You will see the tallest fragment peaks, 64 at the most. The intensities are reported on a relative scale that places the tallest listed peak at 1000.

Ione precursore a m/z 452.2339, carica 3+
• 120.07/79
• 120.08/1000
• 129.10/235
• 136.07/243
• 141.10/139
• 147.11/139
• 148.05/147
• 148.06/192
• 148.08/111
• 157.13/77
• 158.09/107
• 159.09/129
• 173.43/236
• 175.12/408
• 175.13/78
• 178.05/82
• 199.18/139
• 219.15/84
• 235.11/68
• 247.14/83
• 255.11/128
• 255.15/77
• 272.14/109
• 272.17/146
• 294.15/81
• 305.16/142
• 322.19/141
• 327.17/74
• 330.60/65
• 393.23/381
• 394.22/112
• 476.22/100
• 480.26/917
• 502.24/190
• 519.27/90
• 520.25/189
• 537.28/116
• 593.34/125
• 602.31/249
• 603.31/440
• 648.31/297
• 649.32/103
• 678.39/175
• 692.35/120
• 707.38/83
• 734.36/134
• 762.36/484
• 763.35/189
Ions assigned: Imm-F at 120.08, y1-NH3 at 158.09, y1 at 175.12, b2-NH3 at 255.11, b2 at 272.14, y2-NH3 at 305.16, y2 at 322.19, y3 at 393.23, y4 at 480.26, b4-H2O at 502.24, b4 at 520.25, y5 at 593.34, b5 at 648.31, a6 at 734.36, b6 at 762.36
Best candidate: DRFTQNLSAFR (prob. 99%)
Modified residues: none
Elemental formula: C59H91N19O18
Error: +0.7 ppm
Backbone bonds with an ion: 8 of 10
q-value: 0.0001
Protein: Exportin-7 (XPO7, Q9UIA9)
Location: 1056-1066
Taxon: Homo sapiens
Order not fixed by the main ion series: D1-R2, F3-T4

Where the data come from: The sample under study is from Homo sapiens. Recorded for this sample: strain: HEK293T; material: cells; genotype: 3x-FLAG-viperin overexpression; treatment: anti-FLAG pull-down; extract: anti-FLAG immunoprecipitation. Enzymatic digestion was performed using trypsin. Precursors were fragmented using HCD; instrument: Orbitrap Fusion.